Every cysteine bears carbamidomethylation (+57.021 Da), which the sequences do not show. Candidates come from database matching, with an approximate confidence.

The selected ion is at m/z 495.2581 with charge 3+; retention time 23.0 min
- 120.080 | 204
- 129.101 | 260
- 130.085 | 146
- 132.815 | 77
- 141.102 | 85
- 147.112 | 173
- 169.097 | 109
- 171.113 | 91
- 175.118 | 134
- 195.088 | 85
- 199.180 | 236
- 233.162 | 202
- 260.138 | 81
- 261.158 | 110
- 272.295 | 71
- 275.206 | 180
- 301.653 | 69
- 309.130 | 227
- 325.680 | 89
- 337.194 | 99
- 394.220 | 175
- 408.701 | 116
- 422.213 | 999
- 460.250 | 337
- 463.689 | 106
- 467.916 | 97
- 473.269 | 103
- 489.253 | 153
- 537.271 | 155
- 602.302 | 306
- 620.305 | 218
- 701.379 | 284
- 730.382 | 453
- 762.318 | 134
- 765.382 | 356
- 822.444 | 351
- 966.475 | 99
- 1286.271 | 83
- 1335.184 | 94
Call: HGNLPTVDIM[+15.9949]DKK (confident, 99%)
PTMs: oxidation on M10 | Precursor error: +1.6 ppm | Share of listed intensity explained: 57% | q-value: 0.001 | Taxon: Caenorhabditis elegans | Precursor neutral mass: 1482.752 Da
Annotation: 422.213 [b4], 765.382 [y6], 602.302 [b6-H2O], 701.379 [b7-H2O], 129.101 [y1-H2O], 309.130 [b3], 620.305 [b6], 275.206 [y2], 394.220 [a4], 147.112 [y1], 537.271 [y4], 489.253 [parent-H2O^3+], 130.085 [y1-NH3], 408.701 [b8-H2O^2+], 473.269 [y4-CH4SO], 325.680 [y5^2+], 195.088 [b2], 260.138 [b5^2+], 301.653 [b6-H2O^2+]

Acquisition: The material is from Caenorhabditis elegans. Sample conditions: material: embryos; treatment: heat stress (26 °C); extract: GFP-Trap immunoprecipitation. Digestion protease: trypsin. Mass spectrometer: Orbitrap Exploris 480. Fragmentation method: HCD.